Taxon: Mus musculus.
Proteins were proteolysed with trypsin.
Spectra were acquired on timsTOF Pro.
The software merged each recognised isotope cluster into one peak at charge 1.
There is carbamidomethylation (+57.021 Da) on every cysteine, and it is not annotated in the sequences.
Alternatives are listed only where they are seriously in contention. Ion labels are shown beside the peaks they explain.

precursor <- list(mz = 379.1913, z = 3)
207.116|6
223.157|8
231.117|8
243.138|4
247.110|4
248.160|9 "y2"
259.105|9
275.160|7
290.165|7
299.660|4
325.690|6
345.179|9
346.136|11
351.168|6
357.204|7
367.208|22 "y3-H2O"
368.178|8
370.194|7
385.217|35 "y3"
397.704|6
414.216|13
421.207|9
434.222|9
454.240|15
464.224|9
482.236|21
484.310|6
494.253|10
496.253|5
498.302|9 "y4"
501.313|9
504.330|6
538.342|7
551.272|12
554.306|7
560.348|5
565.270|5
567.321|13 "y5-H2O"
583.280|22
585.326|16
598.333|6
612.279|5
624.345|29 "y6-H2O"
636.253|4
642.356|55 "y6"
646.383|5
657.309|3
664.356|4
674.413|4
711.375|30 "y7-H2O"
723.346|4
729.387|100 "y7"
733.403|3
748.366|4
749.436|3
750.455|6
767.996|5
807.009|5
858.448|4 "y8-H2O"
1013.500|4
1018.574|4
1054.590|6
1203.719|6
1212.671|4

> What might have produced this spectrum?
{"MQFSGSLHTK": "firm"}